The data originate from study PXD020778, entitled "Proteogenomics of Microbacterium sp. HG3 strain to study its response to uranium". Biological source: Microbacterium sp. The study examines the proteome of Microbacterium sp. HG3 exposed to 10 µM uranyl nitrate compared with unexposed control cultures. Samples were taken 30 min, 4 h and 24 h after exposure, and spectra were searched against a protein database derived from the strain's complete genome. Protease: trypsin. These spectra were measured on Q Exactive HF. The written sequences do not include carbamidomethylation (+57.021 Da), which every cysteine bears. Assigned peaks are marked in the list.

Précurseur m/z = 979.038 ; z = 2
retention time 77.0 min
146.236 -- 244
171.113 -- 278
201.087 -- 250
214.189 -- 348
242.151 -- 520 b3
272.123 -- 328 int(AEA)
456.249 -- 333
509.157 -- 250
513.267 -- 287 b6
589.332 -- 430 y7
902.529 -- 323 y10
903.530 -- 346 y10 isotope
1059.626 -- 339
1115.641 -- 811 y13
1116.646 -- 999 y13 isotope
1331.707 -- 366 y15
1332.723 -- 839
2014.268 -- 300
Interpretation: AAVAEALSEGGVISLGGGAVTK
Confidence: highly likely, 90%
Modifications: none | Elemental formula: C84H145N23O30 | Calculated mass: 1956.0528 Da | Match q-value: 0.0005 | Observed mass: 1956.061 Da | Order not shown by the fragments: A1-V3, A4-A6, S8-E9, G10-V12, I13-L15, G16-K22